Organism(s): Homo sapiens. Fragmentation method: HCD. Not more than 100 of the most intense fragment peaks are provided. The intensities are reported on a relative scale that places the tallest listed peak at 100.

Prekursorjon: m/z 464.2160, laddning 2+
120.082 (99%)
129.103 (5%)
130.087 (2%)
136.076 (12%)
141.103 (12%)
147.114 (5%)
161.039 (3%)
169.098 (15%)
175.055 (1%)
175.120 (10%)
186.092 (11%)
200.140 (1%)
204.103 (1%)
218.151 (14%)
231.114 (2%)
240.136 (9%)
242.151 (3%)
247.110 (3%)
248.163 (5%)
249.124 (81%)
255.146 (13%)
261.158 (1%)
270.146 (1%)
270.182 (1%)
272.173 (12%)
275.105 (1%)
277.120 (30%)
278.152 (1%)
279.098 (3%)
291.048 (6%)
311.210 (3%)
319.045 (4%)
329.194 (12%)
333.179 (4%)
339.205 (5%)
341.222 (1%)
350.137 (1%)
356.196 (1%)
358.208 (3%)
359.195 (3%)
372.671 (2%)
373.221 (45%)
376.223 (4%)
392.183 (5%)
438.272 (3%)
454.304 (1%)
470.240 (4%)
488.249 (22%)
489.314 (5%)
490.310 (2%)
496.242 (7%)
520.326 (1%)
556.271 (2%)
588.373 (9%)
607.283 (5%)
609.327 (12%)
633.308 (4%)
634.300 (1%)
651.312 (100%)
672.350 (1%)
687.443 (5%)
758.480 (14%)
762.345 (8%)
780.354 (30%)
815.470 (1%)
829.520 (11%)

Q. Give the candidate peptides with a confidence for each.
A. FEYDTPR (99%)

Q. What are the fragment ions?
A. 175.120 -> y1; 272.173 -> y2; 373.221 -> y3; 488.249 -> y4; 651.312 -> y5; 780.354 -> y6; 277.120 -> b2; 255.146 -> y2-NH3; 356.196 -> y3-NH3; 470.240 -> y4-H2O; 633.308 -> y5-H2O; 762.345 -> y6-H2O; 249.124 -> a2; 279.098 -> int. YD; 120.082 -> F immonium; 136.076 -> Y immonium

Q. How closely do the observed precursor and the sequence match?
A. Since the calculated m/z is 464.2140, the error works out to +4.4 ppm.

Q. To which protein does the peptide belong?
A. P2X purinoceptor 1 (P2RX1, P51575), residues 14 to 20; the same sequence is also encoded elsewhere (other genes: 1).